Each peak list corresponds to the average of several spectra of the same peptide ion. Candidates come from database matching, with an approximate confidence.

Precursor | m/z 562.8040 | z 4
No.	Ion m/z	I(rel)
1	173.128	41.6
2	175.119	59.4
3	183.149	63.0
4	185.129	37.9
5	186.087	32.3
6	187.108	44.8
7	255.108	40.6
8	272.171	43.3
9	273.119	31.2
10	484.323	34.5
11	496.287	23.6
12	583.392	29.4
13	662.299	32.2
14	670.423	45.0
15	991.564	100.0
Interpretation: LAVC(cam)SMPIGQSLPSHSVIVPR [0.90]
Chemical formula: C98H166N28O28S2 | Share of listed intensity explained: 84% | Source protein: Beta sliding clamp (dnaN, P0A988) | Species: Escherichia coli | Order not shown by the fragments: L1-A2, V3-M6, P7-L12, P13-H15, I18-V19
Assignments: 991.564 is y9, 175.119 is y1, 670.423 is y6, 187.108 is internal SV, 272.171 is y2, 255.108 is internal GQS-H2O, 185.129 is b2, 484.323 is y4, 186.087 is internal GQ, 662.299 is b6, 273.119 is internal GQS, 583.392 is y5, 496.287 is y9 2+

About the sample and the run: The biological material was derived from Escherichia coli. Tandem mass spectra were obtained by HCD.